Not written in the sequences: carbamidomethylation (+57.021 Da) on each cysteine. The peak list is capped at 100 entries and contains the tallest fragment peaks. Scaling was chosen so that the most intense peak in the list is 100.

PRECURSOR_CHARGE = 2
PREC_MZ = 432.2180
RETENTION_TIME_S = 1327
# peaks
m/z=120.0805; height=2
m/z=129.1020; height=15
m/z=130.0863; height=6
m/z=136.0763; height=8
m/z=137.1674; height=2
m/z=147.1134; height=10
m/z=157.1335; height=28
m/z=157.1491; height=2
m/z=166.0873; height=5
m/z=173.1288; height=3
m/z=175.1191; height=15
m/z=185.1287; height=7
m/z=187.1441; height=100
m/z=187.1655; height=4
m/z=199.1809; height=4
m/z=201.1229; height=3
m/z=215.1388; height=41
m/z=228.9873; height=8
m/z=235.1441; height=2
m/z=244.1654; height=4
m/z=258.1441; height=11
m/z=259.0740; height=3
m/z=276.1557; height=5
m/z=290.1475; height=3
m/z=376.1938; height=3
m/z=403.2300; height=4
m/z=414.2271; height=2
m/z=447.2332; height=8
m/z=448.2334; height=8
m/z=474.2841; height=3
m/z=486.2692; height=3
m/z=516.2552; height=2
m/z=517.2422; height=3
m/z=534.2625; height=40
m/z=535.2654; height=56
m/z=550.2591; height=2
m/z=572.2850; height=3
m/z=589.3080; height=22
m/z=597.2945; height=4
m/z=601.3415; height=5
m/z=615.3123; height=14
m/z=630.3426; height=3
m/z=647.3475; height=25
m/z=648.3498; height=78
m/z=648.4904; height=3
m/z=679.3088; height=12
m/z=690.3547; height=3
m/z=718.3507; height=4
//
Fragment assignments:
m/z 175.12: y1
m/z 290.15: y2
m/z 403.23: y3
m/z 679.31: y5
m/z 185.13: b2
m/z 486.27: y4-CH4SO
m/z 615.31: y5-CH4SO
m/z 157.13: a2
First choice: AIEM(ox)IDR (fairly confident)
Chemical formula: C35H62N10O13S; Calculated mass: 862.4219 Da; Intensity explained: 14%; Neutral mass: 862.421 Da; Residues the ladder does not order: A1-I2, E3-M4

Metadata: Sample conditions: organism: Metallosphaera javensis and Candidatus Micrarchaeota ARM-1; material: whole cells; treatment: co-culture with symbiont ARM-1. The proteins were cleaved with trypsin. Instrument: Orbitrap Exploris 480; fragmentation: HCD.